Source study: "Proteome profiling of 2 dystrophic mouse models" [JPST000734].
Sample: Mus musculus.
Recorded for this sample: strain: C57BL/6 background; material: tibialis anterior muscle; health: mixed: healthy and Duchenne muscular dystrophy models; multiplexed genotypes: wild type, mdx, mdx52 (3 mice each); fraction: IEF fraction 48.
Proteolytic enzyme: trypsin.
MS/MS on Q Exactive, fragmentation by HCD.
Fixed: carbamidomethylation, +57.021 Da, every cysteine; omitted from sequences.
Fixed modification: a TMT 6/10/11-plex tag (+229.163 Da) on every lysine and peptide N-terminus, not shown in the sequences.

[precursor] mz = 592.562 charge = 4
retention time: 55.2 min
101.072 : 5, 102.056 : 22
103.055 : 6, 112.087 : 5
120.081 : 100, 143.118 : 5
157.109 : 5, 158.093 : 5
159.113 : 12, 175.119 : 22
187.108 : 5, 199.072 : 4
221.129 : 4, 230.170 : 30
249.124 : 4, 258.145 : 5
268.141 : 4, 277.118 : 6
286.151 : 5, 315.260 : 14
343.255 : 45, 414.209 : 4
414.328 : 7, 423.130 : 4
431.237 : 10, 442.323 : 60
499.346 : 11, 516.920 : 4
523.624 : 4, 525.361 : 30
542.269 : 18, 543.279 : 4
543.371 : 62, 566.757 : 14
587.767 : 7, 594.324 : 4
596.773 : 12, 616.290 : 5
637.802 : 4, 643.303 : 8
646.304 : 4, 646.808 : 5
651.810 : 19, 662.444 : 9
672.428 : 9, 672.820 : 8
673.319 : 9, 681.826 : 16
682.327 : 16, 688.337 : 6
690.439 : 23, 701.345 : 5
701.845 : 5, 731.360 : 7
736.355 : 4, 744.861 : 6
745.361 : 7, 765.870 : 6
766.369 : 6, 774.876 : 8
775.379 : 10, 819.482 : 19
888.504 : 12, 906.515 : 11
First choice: LVTFESVAVPLQQGAEQQR + a calcium ion in place of two protons (+37.947 Da) (site open) (0.90)
Taxon: Mus musculus
Labelled peaks:
101.072 : 5 "imm Q", 102.056 : 22 "imm E"
103.055 : 6 "?", 112.087 : 5 "imm R-NH3"
120.081 : 100 "imm F", 143.118 : 5 "?"
157.109 : 5 "y1-H2O+", 158.093 : 5 "y1-NH3+"
159.113 : 12 "int SV-CO", 175.119 : 22 "y1+"
187.108 : 5 "int SV", 199.072 : 4 "?"
221.129 : 4 "int TF-CO", 230.170 : 30 "cleaved tag"
249.124 : 4 "int TF", 258.145 : 5 "int SVA"
268.141 : 4 "?", 277.118 : 6 "int FE"
286.151 : 5 "y2-NH3+", 315.260 : 14 "a1+"
343.255 : 45 "b1+", 414.209 : 4 "y3-NH3+"
414.328 : 7 "a2+", 423.130 : 4 "?"
431.237 : 10 "y3+", 442.323 : 60 "b2+"
499.346 : 11 "?", 516.920 : 4 "?"
523.624 : 4 "?", 525.361 : 30 "b3-H2O+"
542.269 : 18 "?", 543.279 : 4 "?"
543.371 : 62 "b3+", 566.757 : 14 "?"
587.767 : 7 "y10-H2O++", 594.324 : 4 "?"
596.773 : 12 "y10++", 616.290 : 5 "?"
637.802 : 4 "?", 643.303 : 8 "?"
646.304 : 4 "y11++", 646.808 : 5 "y11++ isotope"
651.810 : 19 "?", 662.444 : 9 "a4+"
672.428 : 9 "b4-H2O+", 672.820 : 8 "y12-H2O++"
673.319 : 9 "y12-NH3++", 681.826 : 16 "y12++"
682.327 : 16 "y12++ isotope", 688.337 : 6 "?"
690.439 : 23 "b4+", 701.345 : 5 "?"
701.845 : 5 "?", 731.360 : 7 "y13++"
736.355 : 4 "?", 744.861 : 6 "?"
745.361 : 7 "?", 765.870 : 6 "y14-H2O++"
766.369 : 6 "y14-NH3++", 774.876 : 8 "y14++"
775.379 : 10 "y14++ isotope", 819.482 : 19 "b5+"
888.504 : 12 "b6-H2O+", 906.515 : 11 "b6+"